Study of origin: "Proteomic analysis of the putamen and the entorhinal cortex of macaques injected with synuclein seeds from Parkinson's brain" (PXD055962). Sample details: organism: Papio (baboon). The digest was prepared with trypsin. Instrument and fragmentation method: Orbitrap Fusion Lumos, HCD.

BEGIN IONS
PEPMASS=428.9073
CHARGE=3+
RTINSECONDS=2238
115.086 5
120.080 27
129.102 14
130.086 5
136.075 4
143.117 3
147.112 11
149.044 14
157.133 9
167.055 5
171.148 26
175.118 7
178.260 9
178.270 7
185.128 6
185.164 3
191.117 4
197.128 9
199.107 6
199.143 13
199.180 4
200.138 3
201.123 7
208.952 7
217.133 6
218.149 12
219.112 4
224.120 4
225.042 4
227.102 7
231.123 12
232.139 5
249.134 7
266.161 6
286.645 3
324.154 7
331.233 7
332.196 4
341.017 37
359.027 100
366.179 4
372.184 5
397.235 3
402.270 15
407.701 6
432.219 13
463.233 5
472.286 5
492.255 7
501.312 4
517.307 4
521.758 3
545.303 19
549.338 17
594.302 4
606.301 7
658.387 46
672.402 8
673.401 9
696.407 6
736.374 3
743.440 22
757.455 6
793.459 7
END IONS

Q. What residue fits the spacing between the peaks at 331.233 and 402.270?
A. Peak-to-peak difference 71.037; matches alanine (A), residue mass 71.037.

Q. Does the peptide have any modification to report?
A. The answer is no.

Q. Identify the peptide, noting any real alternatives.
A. KHPEPFFALAK (prob. 99%)

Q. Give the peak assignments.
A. immonium F 120.080, y5 549.338, y4 402.270, y1-18 129.102, y2 218.149, y1 147.112, b4 492.255, y7 793.459, b2-17 249.134, int(PEP) 324.154, y3 331.233, y2-17 201.123, y6 696.407, b2 266.161, y1-17 130.086, int(PFFA) 463.233, int(FAL) 332.196, int(FFA) 366.179, y7^2+ 397.235, b5-17^2+ 286.645, y2-18 200.138, b6 736.374

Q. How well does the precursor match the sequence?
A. The theoretical value, m/z 428.9082, yields a relative error of -2.0 ppm.

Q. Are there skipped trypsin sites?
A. Count: 1. Location: after K1.

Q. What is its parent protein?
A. NAD-dependent protein deacetylase (SIRT2, A0A0A0MVF2, Papio anubis), residues 126 to 136.